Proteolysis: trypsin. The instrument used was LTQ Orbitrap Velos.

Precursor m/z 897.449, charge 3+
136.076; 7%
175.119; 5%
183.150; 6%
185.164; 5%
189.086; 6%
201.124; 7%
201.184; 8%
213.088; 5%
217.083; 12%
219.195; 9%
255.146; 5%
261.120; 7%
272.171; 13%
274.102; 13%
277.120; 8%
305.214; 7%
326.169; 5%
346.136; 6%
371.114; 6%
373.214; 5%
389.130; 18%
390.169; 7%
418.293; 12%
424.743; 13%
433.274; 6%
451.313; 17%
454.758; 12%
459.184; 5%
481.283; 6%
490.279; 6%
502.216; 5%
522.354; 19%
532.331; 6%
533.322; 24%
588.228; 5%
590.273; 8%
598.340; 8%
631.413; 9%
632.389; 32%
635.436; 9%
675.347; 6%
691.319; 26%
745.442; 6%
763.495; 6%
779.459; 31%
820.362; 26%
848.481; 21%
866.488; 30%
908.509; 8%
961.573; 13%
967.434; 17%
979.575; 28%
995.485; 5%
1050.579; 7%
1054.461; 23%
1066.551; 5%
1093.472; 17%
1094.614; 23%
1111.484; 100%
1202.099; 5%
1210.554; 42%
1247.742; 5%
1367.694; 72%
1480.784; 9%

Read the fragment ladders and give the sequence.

A precursor at m/z 897.449 with charge 3+ means a neutral mass of 2689.325 Da.

The y ladder begins at 19.018 (water plus a proton) and is read from the C-terminus:
y1 175.119: +156.101 = R
y2 272.171: +97.052 = P
y3 373.214: +101.043 = T
y5 590.273: +217.059 = possibly C(+57.02) + G
y6 691.319: +101.046 = T
y7 820.362: +129.043 = E
y8 967.434: +147.072 = F
y9 1054.461: +87.027 = S
y10 1111.484: +57.023 = G
y11 1210.554: +99.070 = V
From the last y ion to the intact peptide (MH+): 1479.78 = a stretch of undetermined residues

Starting from a proton (1.007), the b series reads from the N-terminus:
b1 418.293: +417.286 = L/I with the terminal +304.21
b2 533.322: +115.029 = D
b3 632.389: +99.067 = V
b4 779.459: +147.070 = F
b5 866.488: +87.029 = S
b6 979.575: +113.087 = L/I
b7 1094.614: +115.039 = D
b(n) 1367.694: +273.080 = a stretch of undetermined residues
b(n) 1480.784: +113.090 = L/I

Partial sequence: (+304.21)-LDVFSLD[273.080 Da]LVGSFET[217.059 Da]TPR. L = Leu or Ile.

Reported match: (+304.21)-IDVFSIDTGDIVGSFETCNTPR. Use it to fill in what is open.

273.080: TGD, 273.096 by calculation
217.059: CN, 217.052 by calculation
Calculated mass 2689.321 Da; observed 2689.325 Da.

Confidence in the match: high, 99%
Matched peaks:
| m/z | ion |
|---|---|
| 1111.484 | y10 |
| 1367.694 | b10 |
| 1210.554 | y11 |
| 632.389 | b3 |
| 779.459 | b4 |
| 866.488 | b5 |
| 979.575 | b6 |
| 820.362 | y7 |
| 691.319 | y6 |
| 533.322 | b2 |
| 1054.461 | y9 |
| 1094.614 | b7 |
| 848.481 | b5-H2O |
| 389.130 | int(DTGD) |
| 967.434 | y8 |
| 1093.472 | y10-H2O |
| 274.102 | int(DTG) |
| 272.171 | y2 |
| 961.573 | b6-H2O |
| 418.293 | b1 |
| 217.083 | int(DT) |
| 1480.784 | b11 |
| 590.273 | y5 |
| 277.120 | int(FE) |
| 201.124 | int(SI) |
| 305.214 | whole tag |
| 189.086 | int(DT-CO) |
| 373.214 | y3 |
| 255.146 | y2-NH3 |
| 175.119 | y1 |